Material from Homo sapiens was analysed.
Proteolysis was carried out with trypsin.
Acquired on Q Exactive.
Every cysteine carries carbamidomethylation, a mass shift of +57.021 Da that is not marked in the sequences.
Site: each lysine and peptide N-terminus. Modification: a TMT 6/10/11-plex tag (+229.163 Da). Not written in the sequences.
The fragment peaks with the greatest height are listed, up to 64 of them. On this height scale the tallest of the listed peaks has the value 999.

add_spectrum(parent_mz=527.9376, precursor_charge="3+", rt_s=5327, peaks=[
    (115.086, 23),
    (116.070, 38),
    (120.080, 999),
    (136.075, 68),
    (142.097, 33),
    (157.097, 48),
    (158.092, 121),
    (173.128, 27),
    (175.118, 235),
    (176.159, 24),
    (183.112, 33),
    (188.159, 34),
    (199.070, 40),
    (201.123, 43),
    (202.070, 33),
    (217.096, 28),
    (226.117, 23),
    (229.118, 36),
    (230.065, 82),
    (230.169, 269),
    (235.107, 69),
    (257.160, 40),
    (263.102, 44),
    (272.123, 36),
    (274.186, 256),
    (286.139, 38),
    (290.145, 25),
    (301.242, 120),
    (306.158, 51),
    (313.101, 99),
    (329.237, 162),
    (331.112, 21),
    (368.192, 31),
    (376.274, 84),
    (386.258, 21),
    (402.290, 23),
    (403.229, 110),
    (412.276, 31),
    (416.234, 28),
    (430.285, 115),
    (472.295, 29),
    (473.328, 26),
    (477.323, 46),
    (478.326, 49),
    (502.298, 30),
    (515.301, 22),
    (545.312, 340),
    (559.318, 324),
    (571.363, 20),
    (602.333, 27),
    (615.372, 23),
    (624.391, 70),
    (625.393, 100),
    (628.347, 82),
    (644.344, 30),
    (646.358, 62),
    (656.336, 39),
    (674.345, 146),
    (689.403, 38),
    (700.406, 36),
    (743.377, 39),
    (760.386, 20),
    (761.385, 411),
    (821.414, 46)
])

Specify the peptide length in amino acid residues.
12 amino acid residues.

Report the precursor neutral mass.
A neutral mass of 1580.791 Da follows from (m/z − 1.00728) × 3.

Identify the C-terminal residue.
Arginine, R.

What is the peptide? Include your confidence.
{"VTDTDFDGVEVR": 0.99}

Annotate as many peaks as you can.
120.080 (immonium F), 761.385 (b5), 545.312 (b3), 559.318 (y5), 230.169 (cleaved tag), 274.186 (y2), 175.118 (y1), 329.237 (b1), 674.345 (y6), 158.092 (y1-17), 301.242 (a1), 430.285 (b2), 403.229 (y3), 628.347 (b4-18), 235.107 (int. DF-28), 646.358 (b4), 157.097 (int. GV), 821.414 (y7), 263.102 (int. DF), 201.123 (int. VE-28), 257.160 (y2-17), 656.336 (y6-18), 743.377 (b5-18), 286.139 (int. GVE), 229.118 (int. VE), 272.123 (int. DGV), 412.276 (b2-18), 502.298 (y4), 402.290 (a2)

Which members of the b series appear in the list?
b1, b2, b3, b4 and b5.

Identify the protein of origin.
Neutral cholesterol ester hydrolase 1 (NCEH1, Q6PIU2), residues 82 to 93.

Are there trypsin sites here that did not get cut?
No, none.